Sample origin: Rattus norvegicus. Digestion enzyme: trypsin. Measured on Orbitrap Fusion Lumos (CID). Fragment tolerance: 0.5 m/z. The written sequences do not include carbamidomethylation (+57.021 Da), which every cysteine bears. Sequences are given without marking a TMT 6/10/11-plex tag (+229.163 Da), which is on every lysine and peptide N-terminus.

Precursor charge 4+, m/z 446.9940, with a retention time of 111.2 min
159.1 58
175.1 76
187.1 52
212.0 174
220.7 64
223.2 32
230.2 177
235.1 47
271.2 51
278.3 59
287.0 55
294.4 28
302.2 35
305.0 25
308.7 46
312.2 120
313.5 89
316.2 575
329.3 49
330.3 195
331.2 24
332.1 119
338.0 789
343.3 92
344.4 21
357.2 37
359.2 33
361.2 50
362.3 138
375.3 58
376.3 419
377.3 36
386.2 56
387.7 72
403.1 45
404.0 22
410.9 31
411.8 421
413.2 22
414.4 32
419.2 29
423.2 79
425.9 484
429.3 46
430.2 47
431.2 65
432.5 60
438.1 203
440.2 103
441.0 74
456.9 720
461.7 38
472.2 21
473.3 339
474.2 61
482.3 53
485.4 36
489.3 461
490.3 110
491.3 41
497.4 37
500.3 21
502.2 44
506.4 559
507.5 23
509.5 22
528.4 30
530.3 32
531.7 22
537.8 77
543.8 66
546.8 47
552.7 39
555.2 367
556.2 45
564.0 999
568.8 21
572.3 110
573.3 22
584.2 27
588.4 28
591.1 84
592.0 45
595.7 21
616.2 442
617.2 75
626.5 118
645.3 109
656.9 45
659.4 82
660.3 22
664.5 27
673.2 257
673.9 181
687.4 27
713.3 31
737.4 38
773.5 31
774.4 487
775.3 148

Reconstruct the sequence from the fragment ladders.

The precursor has m/z 446.9940 and charge 4+, which gives a neutral mass of 1783.947 Da.

y series from the C-terminal end, starting value H2O + H+ (19.018):
y1 175.1: +156.1 = R
y2 312.2: +137.1 = H
y3 440.2: +128.0 = Q
y4 555.2: +115.0 = D
What remains between the final y ion and the whole peptide (MH+)? 1229.8 = a gap, not read here

From a start of one proton (1.007), the b ions read from the N-terminal end:
b2 473.3: +472.3 = a gap, perhaps D + Q, or E + N, or G + W, or R + S, after taking off the terminal +229.16
b3 659.4: +186.1 = W
b4 774.4: +115.0 = D

Joining the ladders at b 774.4 and y 555.2: 456.4 = a gap, perhaps K(+229.16) + V

Partial sequence: (472.3 Da)WD(456.4 Da)DQHR.

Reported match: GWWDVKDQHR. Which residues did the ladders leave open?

472.3 Da is [+229.1629]-GW, whose residues add up to 472.264.
456.4 Da is VK[+229.1629], whose residues add up to 456.326.
Total: 1783.952 Da calculated, 1783.947 Da from the precursor.

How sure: near certain
Peak annotations: 175.1 (y1+), 312.2 (y2+), 440.2 (y3+), 555.2 (y4+), 456.9 (y5++), 506.4 (y6++), 338.0 (y6+++), 564.0 (y7++), 376.3 (y7+++), 473.3 (b2+), 659.4 (b3+), 330.3 (b3++), 774.4 (b4+), 616.2 (b6++), 673.2 (b7++), 159.1 (imm W), 474.2 (b2+ M+1), 556.2 (y4+ M+1), 660.3 (b3+ M+1), 775.3 (b4+ M+1)